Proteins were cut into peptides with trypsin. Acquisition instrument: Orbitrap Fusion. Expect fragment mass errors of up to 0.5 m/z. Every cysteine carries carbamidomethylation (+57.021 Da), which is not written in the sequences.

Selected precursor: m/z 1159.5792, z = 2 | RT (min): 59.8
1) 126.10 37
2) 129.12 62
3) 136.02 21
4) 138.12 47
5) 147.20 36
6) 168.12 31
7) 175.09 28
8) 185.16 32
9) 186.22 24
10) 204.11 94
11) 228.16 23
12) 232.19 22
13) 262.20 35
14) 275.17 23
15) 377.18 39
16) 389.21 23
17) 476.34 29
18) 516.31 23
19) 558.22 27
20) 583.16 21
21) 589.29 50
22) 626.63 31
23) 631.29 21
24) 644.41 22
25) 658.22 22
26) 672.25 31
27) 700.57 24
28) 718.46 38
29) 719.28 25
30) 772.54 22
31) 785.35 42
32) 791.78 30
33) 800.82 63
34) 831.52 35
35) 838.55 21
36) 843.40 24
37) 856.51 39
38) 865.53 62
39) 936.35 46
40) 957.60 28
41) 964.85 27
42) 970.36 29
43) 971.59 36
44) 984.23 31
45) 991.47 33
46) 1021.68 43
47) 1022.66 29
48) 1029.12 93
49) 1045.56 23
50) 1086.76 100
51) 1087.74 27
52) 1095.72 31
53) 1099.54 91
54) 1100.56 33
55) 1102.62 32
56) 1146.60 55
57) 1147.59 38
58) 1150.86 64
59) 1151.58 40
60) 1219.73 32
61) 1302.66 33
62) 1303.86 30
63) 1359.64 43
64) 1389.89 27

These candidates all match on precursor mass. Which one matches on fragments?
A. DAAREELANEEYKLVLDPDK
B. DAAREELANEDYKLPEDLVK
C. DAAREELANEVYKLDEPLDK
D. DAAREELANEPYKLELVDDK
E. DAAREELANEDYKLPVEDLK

Answer: D

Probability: 99%
Marked peaks: 147.20 = y1 +K, 262.20 = y2 +D, 377.18 = y3 +D, 476.34 = y4 +V, 589.29 = y5 +L, 718.46 = y6 +E, 831.52 = y7 +L, 1219.73 = y10 +PYK, 672.25 = b6, 785.35 = b7 +L, 856.51 = b8 +A, 970.36 = b9 +N, 1099.54 = b10 +E, 1359.64 = b12 +PY, 865.53 = b15^2 +KLE, 971.59 = b17^2 +LV, 1029.12 = b18^2 +D, 1086.76 = b19^2 +D, 129.12 = y1-H2O, 838.55 = b8-H2O, 644.41 = a6, 1150.86 = prec-H2O^2, 136.02 = immonium Y, 1100.56 = b10 iso1